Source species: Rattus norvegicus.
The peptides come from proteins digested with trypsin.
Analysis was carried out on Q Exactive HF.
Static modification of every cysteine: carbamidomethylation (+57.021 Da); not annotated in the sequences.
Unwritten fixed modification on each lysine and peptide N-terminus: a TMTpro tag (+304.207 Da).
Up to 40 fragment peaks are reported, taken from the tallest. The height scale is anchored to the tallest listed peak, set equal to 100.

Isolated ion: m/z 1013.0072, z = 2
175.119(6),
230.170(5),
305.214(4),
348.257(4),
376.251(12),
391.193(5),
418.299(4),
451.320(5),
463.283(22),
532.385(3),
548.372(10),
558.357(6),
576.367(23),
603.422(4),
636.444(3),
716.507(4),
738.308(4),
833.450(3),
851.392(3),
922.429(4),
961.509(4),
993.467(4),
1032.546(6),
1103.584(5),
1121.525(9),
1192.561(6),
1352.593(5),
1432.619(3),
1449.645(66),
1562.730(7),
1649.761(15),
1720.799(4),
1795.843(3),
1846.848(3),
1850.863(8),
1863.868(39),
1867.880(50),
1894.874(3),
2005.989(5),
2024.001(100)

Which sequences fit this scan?
ASLPCAGAAALSMESER (almost certain, 99%)

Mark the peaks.
1449.645,y14
576.367,b3
463.283,b2
1649.761,y16
376.251,b1
548.372,a3
1121.525,y11
1562.730,y15
1192.561,y12
1032.546,b8
175.119,y1
558.357,b3-H2O
1103.584,b9
1352.593,y13
391.193,y3
305.214,tag ion
348.257,a1
961.509,b7
993.467,y9
738.308,y6
922.429,y8
851.392,y7
1432.619,y14-NH3
833.450,b5